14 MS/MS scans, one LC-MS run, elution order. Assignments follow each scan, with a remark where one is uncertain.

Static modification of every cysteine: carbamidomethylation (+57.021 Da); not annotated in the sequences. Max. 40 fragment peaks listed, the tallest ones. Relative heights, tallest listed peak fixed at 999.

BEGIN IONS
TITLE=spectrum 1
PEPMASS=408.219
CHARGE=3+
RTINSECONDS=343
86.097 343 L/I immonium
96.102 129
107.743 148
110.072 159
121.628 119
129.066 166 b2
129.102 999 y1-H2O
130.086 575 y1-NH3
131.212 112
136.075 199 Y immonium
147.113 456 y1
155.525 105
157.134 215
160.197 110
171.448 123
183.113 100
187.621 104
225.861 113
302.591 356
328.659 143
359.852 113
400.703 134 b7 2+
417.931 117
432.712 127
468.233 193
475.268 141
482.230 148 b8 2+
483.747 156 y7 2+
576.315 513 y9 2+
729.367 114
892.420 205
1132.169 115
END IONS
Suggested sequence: AGKEREEYLK (99%)

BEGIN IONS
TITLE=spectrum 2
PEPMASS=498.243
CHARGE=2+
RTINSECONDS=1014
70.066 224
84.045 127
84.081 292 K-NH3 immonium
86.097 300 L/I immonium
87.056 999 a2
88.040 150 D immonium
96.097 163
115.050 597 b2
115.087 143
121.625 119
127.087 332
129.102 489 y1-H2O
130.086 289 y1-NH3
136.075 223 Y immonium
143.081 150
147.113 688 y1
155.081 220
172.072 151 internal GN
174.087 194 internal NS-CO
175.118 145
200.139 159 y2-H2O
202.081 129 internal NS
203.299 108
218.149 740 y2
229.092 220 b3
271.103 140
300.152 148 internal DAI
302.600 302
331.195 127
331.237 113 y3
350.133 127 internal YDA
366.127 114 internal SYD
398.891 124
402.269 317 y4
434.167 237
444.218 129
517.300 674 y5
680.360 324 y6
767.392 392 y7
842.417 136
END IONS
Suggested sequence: GGNSYDAIAK (99%)

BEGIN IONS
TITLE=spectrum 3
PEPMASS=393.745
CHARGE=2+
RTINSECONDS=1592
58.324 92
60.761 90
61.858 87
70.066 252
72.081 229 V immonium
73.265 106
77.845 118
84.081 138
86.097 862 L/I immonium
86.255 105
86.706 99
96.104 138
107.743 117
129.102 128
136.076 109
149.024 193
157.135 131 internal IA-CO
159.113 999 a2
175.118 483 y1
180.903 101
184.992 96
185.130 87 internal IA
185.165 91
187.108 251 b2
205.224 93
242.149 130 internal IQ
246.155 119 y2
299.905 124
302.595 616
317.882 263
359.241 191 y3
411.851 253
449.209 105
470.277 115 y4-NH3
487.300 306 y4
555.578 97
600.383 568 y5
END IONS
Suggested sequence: SVIQIAR (99%)

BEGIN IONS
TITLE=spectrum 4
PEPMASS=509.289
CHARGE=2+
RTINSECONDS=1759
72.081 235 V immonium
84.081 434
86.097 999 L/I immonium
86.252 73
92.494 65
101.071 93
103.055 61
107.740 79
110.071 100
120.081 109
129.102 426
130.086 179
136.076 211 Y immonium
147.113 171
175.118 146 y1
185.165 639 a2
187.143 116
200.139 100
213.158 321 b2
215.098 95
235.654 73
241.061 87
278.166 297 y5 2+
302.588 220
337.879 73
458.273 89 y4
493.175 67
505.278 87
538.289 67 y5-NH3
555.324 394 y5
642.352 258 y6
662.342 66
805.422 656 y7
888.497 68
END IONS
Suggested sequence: IVYSPPVSR (99%)

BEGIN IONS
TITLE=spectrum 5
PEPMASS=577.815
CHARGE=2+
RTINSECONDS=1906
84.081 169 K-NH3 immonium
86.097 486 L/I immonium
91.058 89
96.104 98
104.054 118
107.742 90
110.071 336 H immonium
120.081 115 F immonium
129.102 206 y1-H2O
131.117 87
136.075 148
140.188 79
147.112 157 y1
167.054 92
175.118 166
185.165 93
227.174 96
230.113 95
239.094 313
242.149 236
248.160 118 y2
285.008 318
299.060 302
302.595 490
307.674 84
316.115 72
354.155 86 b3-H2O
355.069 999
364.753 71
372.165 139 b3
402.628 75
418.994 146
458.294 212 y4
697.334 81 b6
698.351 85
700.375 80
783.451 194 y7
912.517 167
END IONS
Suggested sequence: FSHPLDPLTK (90%)

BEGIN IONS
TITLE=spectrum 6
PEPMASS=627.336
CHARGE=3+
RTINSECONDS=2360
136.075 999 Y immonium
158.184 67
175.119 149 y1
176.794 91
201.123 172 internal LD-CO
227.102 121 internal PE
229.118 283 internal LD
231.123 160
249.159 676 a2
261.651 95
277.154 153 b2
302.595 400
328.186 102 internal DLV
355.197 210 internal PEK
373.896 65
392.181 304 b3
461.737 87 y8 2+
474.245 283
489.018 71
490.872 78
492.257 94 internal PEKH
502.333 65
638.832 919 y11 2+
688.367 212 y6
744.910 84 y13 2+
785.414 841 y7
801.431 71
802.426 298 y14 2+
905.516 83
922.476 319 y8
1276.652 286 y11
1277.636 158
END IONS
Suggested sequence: YLDLVPEKHPEAEIAR (90%)

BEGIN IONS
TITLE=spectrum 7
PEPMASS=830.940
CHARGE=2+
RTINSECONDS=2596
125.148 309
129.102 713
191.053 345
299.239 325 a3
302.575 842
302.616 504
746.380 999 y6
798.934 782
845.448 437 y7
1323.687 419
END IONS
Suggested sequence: KVVDNM[Oxidation]IVPEFTPR (60%); or another sequence or form (40%)

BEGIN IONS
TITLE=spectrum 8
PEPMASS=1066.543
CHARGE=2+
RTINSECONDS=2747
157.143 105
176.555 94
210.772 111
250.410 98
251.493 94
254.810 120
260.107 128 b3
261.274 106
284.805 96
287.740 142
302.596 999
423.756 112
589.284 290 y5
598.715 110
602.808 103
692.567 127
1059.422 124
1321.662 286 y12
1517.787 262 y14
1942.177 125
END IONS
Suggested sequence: MGAVNAAPVPHLSNALPESEK (60%); or another sequence or form (40%)

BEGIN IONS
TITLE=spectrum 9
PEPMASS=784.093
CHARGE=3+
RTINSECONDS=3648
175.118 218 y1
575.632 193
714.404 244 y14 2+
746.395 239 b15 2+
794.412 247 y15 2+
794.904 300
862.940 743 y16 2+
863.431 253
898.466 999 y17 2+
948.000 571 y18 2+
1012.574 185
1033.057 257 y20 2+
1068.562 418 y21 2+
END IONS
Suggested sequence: LTAGIVAHCGLGLLDETAAGVRR (90%)

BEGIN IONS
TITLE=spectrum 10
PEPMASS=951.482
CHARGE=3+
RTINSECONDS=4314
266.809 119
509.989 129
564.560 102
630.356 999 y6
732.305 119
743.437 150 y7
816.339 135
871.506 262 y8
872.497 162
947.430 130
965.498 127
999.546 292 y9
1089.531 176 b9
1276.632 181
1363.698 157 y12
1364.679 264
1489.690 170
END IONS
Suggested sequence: LTDNFNRVEWTISNYQQLPSSAIR (90%)

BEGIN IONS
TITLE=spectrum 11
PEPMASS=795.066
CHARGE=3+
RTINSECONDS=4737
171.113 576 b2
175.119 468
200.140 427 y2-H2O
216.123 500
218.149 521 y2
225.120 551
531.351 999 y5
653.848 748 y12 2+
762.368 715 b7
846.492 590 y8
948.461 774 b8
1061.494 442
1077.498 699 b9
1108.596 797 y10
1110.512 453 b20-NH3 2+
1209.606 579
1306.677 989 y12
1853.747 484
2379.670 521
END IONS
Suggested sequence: GLNKADYWEPTFDDSISLLAK (90%)

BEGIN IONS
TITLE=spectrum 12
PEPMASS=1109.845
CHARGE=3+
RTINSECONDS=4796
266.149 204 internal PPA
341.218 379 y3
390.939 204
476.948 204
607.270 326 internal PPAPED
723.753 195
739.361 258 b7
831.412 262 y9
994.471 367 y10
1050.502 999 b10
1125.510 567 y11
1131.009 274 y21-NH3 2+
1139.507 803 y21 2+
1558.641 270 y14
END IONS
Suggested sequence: LGEENPVDPVPPAPEDLCCIMYTSGSTGPPK (60%); or another sequence or form (40%)

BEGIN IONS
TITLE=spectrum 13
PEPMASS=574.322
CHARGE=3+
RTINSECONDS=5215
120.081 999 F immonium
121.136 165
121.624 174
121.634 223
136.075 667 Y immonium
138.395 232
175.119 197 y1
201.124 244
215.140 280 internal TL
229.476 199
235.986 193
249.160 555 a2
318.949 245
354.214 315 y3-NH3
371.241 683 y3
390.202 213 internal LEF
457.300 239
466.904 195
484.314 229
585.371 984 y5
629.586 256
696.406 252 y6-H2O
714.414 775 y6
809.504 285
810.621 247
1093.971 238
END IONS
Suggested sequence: IYIDLEFLETLPVR (90%)

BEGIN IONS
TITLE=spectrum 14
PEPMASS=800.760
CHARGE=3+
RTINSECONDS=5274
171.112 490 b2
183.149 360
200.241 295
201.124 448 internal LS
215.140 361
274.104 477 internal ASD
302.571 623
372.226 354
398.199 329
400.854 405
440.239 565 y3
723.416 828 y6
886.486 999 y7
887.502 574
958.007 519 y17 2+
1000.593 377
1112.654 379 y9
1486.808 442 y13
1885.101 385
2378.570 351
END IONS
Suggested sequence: VASDLSVIESSAELLYGLIHQR (90%)

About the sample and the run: In terms of species, the sample is from Aspergillus brasiliensis CBS 101740. The sample: strain: CBS 101740; material: conidia; treatment: untreated control; dose: 0 J/cm2. The proteins had been digested by trypsin. Instrument | Q Exactive HF.